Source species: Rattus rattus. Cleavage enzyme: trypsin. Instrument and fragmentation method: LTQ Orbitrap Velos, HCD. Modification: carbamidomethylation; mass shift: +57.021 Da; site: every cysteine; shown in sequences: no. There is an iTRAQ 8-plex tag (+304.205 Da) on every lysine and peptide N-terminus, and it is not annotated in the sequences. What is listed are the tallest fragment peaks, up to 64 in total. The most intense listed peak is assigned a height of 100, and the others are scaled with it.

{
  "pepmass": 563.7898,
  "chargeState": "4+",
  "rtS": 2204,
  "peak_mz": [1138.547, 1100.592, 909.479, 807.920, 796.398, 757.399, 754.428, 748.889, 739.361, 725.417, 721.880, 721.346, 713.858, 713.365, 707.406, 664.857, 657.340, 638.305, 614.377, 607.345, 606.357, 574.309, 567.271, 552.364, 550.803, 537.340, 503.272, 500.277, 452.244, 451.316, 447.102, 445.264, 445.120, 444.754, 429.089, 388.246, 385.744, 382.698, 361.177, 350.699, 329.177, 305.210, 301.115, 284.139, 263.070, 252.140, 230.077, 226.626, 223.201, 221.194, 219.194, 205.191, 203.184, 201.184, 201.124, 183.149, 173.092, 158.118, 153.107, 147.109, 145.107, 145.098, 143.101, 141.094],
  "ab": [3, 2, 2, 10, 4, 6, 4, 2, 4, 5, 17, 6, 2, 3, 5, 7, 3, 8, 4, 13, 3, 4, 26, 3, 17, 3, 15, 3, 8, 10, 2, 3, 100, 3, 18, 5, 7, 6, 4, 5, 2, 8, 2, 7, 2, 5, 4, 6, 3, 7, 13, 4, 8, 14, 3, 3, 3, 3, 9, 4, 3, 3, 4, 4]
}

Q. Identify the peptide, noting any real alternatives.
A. M[Oxidation]DATANDITNDRYK (99%)

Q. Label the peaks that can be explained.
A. [(567.27, "b2"), (550.80, "y6++"), (721.88, "y9++"), (503.27, "b2-CH4SO"), (607.35, "y7++"), (807.92, "y11++"), (451.32, "y1"), (452.24, "b1"), (305.21, "whole tag"), (638.31, "b3"), (385.74, "y3++"), (664.86, "y8++"), (721.35, "b4-H2O"), (757.40, "y10++"), (739.36, "b4"), (574.31, "b3-CH4SO"), (614.38, "y2"), (713.37, "y9-NH3++"), (500.28, "y5++"), (1100.59, "y6"), (713.86, "y9-NH3++ M+1"), (329.18, "int. ITN"), (301.12, "int. AND"), (748.89, "y10-NH3++")]

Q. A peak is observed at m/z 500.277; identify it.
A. m/z 500.277 is labelled y5++, which refers to the last 5 residues (NDRYK), charge 2+.

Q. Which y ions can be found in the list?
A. y1, y2, y3, y5, y6, y7, y8, y9, y10 and y11.